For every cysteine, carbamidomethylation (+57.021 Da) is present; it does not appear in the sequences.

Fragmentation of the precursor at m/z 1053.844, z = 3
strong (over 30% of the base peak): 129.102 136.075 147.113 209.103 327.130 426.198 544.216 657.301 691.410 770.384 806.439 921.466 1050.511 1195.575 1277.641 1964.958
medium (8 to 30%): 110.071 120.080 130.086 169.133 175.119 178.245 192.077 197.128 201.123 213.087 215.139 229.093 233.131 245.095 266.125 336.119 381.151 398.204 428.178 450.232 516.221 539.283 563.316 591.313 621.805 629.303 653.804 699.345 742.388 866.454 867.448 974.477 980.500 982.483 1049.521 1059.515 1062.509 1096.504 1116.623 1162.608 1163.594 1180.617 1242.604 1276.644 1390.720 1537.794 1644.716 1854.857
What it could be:
#1 AHGDYILPDNVPSNEFLNLEN(+0.98)DKISTSR - near certain
Theoretical neutral mass: 3158.5156 Da
Intensity explained: 69%
Observed mass: 3158.510 Da
Ions assigned: 110.071 imm(H) | 120.080 imm(F) | 136.075 imm(Y) | 169.133 internal VP-CO | 175.119 y1 | 197.128 internal VP | 201.123 internal IS | 209.103 b2 | 213.087 internal PD | 266.125 b3 | 327.130 internal PDN | 336.119 internal GDY | 381.151 b4 | 398.204 internal NVPS | 426.198 internal PDNV | 428.178 internal PSNE | 450.232 y4 | 516.221 a5 | 544.216 b5 | 563.316 y5 | 629.303 a6 | 657.301 b6 | 691.410 y6 | 742.388 a7 | 770.384 b7 | 806.439 y7 | 921.466 y8 | 974.477 y17-NH3(2+) | 1050.511 y9 | 1096.504 b10 | 1163.594 y10 | 1195.575 b11 | 1277.641 y11 | 1390.720 y12 | 1537.794 y13 | 1964.958 y17

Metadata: Species sampled: Prevotella intermedia ATCC 25611 = DSM 20706. Sample conditions: strain: ATCC 25611; medium: brain-heart infusion and tryptic soy broth with hemin, vitamin K and cysteine; time: 24 h growth. The sample was digested using trypsin. Data acquired on Orbitrap Fusion Lumos.